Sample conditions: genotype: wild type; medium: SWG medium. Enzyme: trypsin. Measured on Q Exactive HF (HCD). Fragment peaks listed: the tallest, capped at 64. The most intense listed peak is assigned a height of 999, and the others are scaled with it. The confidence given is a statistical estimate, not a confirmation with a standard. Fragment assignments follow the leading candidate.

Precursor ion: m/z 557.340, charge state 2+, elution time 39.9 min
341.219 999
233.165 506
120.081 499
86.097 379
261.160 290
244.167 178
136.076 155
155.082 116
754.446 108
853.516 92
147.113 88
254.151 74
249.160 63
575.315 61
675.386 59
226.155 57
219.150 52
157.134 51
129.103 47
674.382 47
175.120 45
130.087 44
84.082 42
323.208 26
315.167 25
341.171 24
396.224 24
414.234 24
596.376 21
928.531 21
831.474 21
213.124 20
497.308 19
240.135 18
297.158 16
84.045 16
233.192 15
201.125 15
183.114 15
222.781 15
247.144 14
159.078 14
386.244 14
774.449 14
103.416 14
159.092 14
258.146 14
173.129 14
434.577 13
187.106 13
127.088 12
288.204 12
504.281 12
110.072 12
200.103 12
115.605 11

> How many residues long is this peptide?
11 residues long.

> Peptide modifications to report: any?
Nope.

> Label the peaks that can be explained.
Imm-K-NH3 (84.08); Imm-L/I (86.10); Imm-F (120.08); y1-H2O (129.10); y1-NH3 (130.09); y1 (147.11); SA internal (159.08); VS internal (187.11); FV-CO internal (219.15); y2-H2O (226.16); a2 (233.17); VSA-H2O internal (240.14); y2 (244.17); FV internal (247.14); y5^2+ (249.16); GVP internal (254.15); VSA internal (258.15); b2 (261.16); SAVG internal (315.17); y3-H2O (323.21); y3 (341.22); y5 (497.31); y6 (596.38); b7 (674.38); y8 (754.45); y9 (853.52)

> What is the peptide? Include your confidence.
LFVSAVGVPPK
Reliability: 0.99

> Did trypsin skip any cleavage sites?
No, none.

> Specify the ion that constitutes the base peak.
At m/z 341.219 the ion is y3, which denotes the last 3 residues (PPK), charge 1+.